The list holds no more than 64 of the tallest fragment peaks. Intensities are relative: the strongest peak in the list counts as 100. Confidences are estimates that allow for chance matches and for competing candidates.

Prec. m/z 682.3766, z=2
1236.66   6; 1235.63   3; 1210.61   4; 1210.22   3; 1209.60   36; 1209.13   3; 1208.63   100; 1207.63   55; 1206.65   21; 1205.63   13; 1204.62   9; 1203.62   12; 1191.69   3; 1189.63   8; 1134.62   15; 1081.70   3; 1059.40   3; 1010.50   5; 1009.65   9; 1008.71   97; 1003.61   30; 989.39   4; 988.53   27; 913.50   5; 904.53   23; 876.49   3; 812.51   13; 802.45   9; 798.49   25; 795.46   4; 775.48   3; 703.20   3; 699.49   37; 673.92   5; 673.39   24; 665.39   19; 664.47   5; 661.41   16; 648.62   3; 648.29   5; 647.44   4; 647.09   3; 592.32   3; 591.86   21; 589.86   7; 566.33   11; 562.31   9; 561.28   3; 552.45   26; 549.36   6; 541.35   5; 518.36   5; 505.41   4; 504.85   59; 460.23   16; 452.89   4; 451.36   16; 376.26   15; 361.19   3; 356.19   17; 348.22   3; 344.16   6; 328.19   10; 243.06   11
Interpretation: (tmtpro)-AWVNEVWR
Probability correct: 99%
Close rivals: none close
Modifications: a TMTpro tag on the N-terminus; Theoretical neutral mass: 1362.7369 Da; Error: +1.3 ppm; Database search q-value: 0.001; Organism: Streptomyces formicae
Matched peaks:
1003.61	b6
988.53	y7
673.39	precursor-H2O++
904.53	b5
460.23	y3
661.41	b3
376.26	b1
802.45	y6
562.31	b2
1189.63	b7
344.16	y2-NH3
989.39	y7 isotope
775.48	b4
361.19	y2
348.22	a1
876.49	a5

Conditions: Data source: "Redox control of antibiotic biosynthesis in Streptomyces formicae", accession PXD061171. The material is from Streptomyces formicae. Experimental condition: material: whole-cell biomass; medium: SFM agar; time: 5 days growth. Proteolytic enzyme: trypsin. MS/MS on Orbitrap Eclipse, fragmentation by CID. The fragment scans are low resolution (about ±0.5 m/z).